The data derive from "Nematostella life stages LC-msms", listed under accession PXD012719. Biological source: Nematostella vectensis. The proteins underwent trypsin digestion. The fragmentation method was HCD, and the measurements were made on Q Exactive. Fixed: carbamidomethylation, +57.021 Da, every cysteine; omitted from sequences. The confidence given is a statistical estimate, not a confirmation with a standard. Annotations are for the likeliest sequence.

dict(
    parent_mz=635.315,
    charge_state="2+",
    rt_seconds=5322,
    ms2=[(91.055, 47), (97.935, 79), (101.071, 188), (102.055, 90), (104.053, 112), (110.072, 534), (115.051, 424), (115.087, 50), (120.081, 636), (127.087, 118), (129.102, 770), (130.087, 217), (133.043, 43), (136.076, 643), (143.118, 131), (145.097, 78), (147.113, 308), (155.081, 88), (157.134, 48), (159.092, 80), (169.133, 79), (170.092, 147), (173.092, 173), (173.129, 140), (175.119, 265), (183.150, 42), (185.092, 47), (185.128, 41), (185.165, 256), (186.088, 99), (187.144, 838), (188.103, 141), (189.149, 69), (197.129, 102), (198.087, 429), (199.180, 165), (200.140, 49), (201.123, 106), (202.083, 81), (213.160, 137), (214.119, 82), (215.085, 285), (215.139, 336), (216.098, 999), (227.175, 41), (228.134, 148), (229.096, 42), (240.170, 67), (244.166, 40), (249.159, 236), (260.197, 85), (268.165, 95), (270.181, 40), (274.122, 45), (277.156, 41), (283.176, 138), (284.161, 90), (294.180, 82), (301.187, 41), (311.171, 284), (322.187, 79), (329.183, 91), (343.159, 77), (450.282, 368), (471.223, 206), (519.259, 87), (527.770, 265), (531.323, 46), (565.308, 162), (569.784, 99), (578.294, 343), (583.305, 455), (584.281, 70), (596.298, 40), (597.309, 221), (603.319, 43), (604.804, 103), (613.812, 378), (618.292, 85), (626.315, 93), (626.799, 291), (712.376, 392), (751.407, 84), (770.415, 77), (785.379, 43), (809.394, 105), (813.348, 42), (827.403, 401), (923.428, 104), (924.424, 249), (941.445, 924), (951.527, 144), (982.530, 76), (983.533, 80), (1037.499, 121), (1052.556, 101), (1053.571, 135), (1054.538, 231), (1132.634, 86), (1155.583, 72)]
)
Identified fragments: 147.11 is y1 +K, 294.18 is y2 +F, 450.28 is y3 +R, 565.31 is y4 +D, 712.38 is y5 +F, 827.40 is y6 +D, 941.45 is y7 +N, 471.22 is y7^2, 1054.54 is y8 +L, 527.77 is y8^2, 1155.58 is y9 +T, 578.29 is y9^2, 115.05 is b1 +(carb)-A, 216.10 is b2 +T, 329.18 is b3 +L, 129.10 is y1-H2O, 130.09 is y1-NH3, 277.16 is y2-NH3, 809.39 is y6-H2O, 923.43 is y7-H2O, 924.42 is y7-NH3, 1037.50 is y8-NH3, 519.26 is y8-NH3^2, 569.78 is y9-NH3^2, 198.09 is b2-H2O, 311.17 is b3-H2O, 188.10 is a2, 301.19 is a3, 626.32 is prec-H2O^2, 626.80 is prec-NH3^2, 187.14 is int(TL-CO), 197.13 is int(TL-H2O), 200.14 is int(LN-CO), 215.14 is int(TL), 228.13 is int(LN), 343.16 is int(LND), 120.08 is immonium F
Possible peptides:
1. (carb)-ATLNDFDRFK, probability 90%
Elemental formula: C56H84N16O18
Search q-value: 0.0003
From protein: Large ribosomal subunit protein eL14 (NEMVEDRAFT_v1g244001, A7SAM6)
Residues: 102-111
Species: Nematostella vectensis